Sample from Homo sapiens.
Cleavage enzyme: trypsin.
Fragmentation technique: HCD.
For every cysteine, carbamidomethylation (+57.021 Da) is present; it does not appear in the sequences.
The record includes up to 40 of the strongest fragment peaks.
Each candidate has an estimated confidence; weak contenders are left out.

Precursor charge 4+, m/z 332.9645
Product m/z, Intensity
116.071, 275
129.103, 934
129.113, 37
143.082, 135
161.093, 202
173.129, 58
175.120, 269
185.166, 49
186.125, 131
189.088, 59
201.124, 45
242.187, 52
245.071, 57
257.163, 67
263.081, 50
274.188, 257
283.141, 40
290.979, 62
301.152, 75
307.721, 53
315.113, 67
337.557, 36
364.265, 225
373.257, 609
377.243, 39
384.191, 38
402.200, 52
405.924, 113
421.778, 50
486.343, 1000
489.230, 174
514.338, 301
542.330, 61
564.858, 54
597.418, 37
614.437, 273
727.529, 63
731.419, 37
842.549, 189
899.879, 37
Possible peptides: {"LSTGKDLKLVVR": 0.99}
Cleavages seen: 10 of 11
Protein: Ubiquitin domain-containing protein 2 (UBTD2, Q8WUN7)
Position in protein: 158-169
Precursor neutral mass: 1327.829 Da
Residues the ladder does not order: G4-K5
Matched peaks:
y1: 175.120
y2: 274.188
y3: 373.257
y4: 486.343
y5: 614.437
y5++: 307.721
y6: 727.529
y6++: 364.265
y7: 842.549
y7++: 421.778
y9++: 514.338
y10++: 564.858
y11+++: 405.924
b2: 201.124
y2-NH3: 257.163
a2: 173.129
internal ST-CO: 161.093
internal GK: 186.125
internal ST: 189.088
internal LK: 242.187
internal GKD: 301.152
internal TGKD: 402.200
Imm-R: 129.113